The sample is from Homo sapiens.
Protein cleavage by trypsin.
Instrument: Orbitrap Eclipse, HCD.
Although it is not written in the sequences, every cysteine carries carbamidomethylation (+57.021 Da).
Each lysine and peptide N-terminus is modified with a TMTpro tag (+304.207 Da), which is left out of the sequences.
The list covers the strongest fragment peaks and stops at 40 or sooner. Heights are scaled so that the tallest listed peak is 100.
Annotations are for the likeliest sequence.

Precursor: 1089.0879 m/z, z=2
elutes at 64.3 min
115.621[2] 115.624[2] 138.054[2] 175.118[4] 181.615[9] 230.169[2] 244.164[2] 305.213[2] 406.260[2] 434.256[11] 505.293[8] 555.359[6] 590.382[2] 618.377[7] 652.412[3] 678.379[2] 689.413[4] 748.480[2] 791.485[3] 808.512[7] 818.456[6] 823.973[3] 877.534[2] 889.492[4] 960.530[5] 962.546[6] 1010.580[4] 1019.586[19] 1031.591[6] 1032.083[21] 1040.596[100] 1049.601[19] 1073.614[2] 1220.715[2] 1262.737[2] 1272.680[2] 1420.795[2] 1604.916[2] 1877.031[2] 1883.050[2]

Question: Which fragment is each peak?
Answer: 175.118 = y1, 305.213 = tag ion, 406.260 = a1, 434.256 = b1, 505.293 = b2, 555.359 = y5, 590.382 = a3, 618.377 = b3, 689.413 = b4, 791.485 = y7-NH3, 808.512 = y7, 818.456 = b5, 877.534 = y8-H3PO4, 889.492 = b6, 960.530 = b7, 1073.614 = b8

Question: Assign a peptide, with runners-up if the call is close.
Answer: EALAEAALES[Phospho]PRPALVR
Confidence in the match: 0.99

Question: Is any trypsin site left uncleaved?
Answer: Missed sites: 0.